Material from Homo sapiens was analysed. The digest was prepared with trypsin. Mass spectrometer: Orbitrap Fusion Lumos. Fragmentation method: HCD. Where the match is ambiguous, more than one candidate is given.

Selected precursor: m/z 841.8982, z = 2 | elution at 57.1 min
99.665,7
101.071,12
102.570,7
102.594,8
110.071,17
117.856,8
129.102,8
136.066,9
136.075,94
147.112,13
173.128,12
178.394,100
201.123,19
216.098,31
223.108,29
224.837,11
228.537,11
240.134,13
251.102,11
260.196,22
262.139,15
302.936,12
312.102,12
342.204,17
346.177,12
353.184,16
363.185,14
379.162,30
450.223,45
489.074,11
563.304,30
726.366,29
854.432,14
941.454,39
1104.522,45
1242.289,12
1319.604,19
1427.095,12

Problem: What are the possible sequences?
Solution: {"ISYSQYSQYLSTDK": "99%"}

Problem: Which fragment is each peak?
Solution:
147.112  y1
262.139  y2
363.185  y3
450.223  y4
563.304  y5
726.366  y6
854.432  y7
941.454  y8
1104.522  y9
1319.604  y11
201.123  b2
129.102  y1-H2O
346.177  b3-H2O
173.128  a2
216.098  internal-SQ
223.108  internal-SY-CO
251.102  internal-SY
379.162  internal-YSQ
101.071  Q immonium
136.075  Y immonium

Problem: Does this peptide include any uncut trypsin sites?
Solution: Zero.